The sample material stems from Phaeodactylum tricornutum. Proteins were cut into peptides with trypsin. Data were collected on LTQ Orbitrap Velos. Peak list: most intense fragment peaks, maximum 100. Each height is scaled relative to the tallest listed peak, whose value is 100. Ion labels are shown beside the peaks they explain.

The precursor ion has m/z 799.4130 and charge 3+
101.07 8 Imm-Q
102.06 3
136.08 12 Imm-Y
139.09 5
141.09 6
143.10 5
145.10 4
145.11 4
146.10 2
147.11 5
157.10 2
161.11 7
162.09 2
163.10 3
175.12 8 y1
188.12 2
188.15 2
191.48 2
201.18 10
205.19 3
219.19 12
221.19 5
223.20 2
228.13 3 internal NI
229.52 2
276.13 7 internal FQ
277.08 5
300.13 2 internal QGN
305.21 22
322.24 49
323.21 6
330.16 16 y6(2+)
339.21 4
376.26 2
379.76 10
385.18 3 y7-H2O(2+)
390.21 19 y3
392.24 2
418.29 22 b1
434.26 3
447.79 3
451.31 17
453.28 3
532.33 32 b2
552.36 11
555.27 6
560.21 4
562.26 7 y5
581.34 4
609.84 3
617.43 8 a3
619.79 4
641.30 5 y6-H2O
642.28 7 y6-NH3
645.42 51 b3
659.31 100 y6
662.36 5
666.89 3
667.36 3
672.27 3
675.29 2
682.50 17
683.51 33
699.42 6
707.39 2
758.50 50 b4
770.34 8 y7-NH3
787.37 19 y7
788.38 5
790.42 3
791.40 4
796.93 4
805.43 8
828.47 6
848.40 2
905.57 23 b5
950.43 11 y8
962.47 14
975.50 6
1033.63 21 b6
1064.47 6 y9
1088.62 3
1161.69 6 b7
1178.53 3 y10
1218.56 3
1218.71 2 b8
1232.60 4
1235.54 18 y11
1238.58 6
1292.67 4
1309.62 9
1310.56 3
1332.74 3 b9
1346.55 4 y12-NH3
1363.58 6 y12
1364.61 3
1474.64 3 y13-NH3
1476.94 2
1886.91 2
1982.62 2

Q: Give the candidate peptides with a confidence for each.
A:
1. (itraq8)-INIIFQQGNNYQPGDSQR (99%)

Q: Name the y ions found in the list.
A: y1, y3, y5, y6, y7, y8, y9, y10, y11 and y12.

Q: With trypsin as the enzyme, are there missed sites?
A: Zero missed sites.